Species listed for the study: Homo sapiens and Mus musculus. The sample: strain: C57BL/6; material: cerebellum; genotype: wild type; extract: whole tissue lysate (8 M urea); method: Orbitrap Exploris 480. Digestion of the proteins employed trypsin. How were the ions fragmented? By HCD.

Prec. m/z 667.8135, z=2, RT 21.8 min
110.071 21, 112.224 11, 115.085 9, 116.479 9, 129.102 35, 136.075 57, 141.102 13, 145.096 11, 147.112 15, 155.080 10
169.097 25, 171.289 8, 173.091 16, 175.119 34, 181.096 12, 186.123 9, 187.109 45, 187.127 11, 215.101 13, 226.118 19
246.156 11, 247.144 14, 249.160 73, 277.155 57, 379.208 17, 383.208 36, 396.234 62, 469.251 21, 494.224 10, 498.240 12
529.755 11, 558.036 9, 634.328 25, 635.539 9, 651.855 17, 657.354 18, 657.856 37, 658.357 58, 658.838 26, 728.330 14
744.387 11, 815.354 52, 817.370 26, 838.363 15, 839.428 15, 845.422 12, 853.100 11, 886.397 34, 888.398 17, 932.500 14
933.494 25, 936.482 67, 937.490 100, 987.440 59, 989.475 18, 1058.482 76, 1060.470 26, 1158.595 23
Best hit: YLATAST(-h2o)M(ox)DHAR
Conf.: likely, 80%
Other contenders: YLATAS(-h2o)TM(ox)DHAR, long shot, 5%
Assigned peaks (best match):
110.071 21 <Imm-H>, 112.224 11 <unknown>, 115.085 9 <unknown>, 116.479 9 <unknown>, 129.102 35 <unknown>, 136.075 57 <Imm-Y>, 141.102 13 <unknown>, 145.096 11 <unknown>, 147.112 15 <unknown>, 155.080 10 <unknown>
169.097 25 <unknown>, 171.289 8 <unknown>, 173.091 16 <unknown>, 175.119 34 <y1>, 181.096 12 <unknown>, 186.123 9 <unknown>, 187.109 45 <unknown>, 187.127 11 <unknown>, 215.101 13 <unknown>, 226.118 19 <unknown>
246.156 11 <y2>, 247.144 14 <unknown>, 249.160 73 <a2>, 277.155 57 <b2>, 379.208 17 <unknown>, 383.208 36 <y3>, 396.234 62 <unknown>, 469.251 21 <unknown>, 494.224 10 <y9²⁺>, 498.240 12 <y4>
529.755 11 <unknown>, 558.036 9 <unknown>, 634.328 25 <unknown>, 635.539 9 <unknown>, 651.855 17 <unknown>, 657.354 18 <unknown>, 657.856 37 <unknown>, 658.357 58 <unknown>, 658.838 26 <unknown>, 728.330 14 <unknown>
744.387 11 <unknown>, 815.354 52 <y7>, 817.370 26 <unknown>, 838.363 15 <unknown>, 839.428 15 <unknown>, 845.422 12 <unknown>, 853.100 11 <unknown>, 886.397 34 <y8>, 888.398 17 <unknown>, 932.500 14 <unknown>
933.494 25 <unknown>, 936.482 67 <unknown>, 937.490 100 <unknown>, 987.440 59 <y9>, 989.475 18 <unknown>, 1058.482 76 <y10>, 1060.470 26 <unknown>, 1158.595 23 <unknown>